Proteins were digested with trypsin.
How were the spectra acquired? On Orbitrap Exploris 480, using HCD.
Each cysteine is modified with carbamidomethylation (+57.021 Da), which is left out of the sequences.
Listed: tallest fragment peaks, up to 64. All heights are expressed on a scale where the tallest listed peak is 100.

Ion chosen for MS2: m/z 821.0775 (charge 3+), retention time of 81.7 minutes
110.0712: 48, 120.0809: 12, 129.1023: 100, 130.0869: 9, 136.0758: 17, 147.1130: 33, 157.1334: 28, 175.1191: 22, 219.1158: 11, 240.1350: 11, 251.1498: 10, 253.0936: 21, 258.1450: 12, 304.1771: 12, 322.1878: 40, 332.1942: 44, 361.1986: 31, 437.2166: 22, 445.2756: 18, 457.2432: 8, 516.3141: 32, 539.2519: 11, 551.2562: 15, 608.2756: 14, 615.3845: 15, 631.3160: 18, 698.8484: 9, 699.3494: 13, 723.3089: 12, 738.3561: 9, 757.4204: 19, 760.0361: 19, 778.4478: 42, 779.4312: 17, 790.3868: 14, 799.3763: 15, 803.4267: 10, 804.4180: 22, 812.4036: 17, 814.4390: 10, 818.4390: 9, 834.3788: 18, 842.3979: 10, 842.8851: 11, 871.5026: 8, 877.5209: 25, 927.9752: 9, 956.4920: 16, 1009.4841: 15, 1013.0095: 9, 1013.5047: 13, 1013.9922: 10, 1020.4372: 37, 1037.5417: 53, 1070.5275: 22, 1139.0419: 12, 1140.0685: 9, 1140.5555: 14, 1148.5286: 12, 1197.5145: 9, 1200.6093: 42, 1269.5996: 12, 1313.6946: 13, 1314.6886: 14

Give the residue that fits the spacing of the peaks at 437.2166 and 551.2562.
gap=114.0396; residue=asparagine (N); residue mass=114.0429

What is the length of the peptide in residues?
Residues: 22.

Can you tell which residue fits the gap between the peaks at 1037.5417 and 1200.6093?
The gap comes to 163.0676. The residue that fits is tyrosine (Y), residue mass 163.0633.

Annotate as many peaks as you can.
Imm-H = 110.0712, y1-H2O = 129.1023, y1-NH3 = 130.0869, Imm-Y = 136.0758, y1 = 147.1130, a2 = 157.1334, internal IH = 251.1498, internal HD = 253.0936, y2-NH3 = 258.1450, b3-H2O = 304.1771, b3 = 322.1878, y3 = 332.1942, b4 = 437.2166, y4 = 445.2756, y5 = 516.3141, b5 = 551.2562, b6 = 608.2756, y6 = 615.3845, b12²⁺ = 631.3160, y7 = 778.4478, y14²⁺ = 814.4390, b8 = 834.3788, b15²⁺ = 842.3979, y8 = 877.5209, y18²⁺ = 1013.0095, y18²⁺ M+1 = 1013.5047, b10 = 1020.4372, y9 = 1037.5417, y19²⁺ = 1070.5275, y20²⁺ = 1139.0419, b11 = 1148.5286, y10 = 1200.6093, y11 = 1313.6946, y11 M+1 = 1314.6886

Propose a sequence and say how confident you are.
AIHDNGPEGEKLYCVYVAIGQK (0.99)

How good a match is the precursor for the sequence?
Calculated m/z 821.0775 implies an error of 0.0 ppm.

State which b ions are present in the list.
b3, b4, b5, b6, b8, b10, b11, b12 and b15.

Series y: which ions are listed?
y1, y3, y4, y5, y6, y7, y8, y9, y10, y11, y14, y18, y19 and y20.

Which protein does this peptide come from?
ATP synthase subunit alpha (atpA, Q1MAZ0, Rhizobium johnstonii), residues 188 to 209; the same sequence is also encoded elsewhere (other genes: 1).